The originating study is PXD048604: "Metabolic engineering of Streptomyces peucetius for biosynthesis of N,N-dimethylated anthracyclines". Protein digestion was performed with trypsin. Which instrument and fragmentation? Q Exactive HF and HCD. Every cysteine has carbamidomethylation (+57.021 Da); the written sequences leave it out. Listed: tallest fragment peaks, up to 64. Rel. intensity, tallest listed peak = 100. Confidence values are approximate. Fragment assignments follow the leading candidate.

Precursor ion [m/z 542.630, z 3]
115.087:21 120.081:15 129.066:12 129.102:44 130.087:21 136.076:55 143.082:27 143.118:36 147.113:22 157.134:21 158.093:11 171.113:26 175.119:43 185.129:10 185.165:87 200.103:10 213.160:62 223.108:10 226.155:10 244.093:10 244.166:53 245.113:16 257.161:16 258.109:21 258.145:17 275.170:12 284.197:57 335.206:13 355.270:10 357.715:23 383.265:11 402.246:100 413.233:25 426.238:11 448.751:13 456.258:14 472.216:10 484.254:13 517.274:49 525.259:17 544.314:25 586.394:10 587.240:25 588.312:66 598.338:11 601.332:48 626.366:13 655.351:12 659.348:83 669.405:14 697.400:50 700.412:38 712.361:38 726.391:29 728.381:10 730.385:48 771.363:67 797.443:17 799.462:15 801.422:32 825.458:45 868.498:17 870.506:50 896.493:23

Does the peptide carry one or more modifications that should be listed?
No, there is none to report.

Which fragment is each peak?
175.119 y1 +R
402.246 y4 +GAV
517.274 y5 +D
588.312 y6 +A
659.348 y7 +A
730.385 y8 +A
801.422 y9 +A
728.381 y15^2
171.113 b2 +VA
284.197 b3 +L
626.366 b6 +RDA
697.400 b7 +A
825.458 b8 +Q
413.233 b8^2
896.493 b9 +A
448.751 b9^2
726.391 b16^2
158.093 y1-NH3
257.161 y2-NH3
143.118 a2
669.405 a7
868.498 a9
115.087 internal-AA-CO
129.066 internal-GA
143.082 internal-AA
157.134 internal-AL-CO
185.129 internal-AL
200.103 internal-AQ
244.093 internal-ADG
258.109 internal-DAA
456.258 internal-ALRD

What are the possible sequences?
#1 VALRDAAQAAAADGAVR	0.99

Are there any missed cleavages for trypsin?
Total missed: 1 (after R4).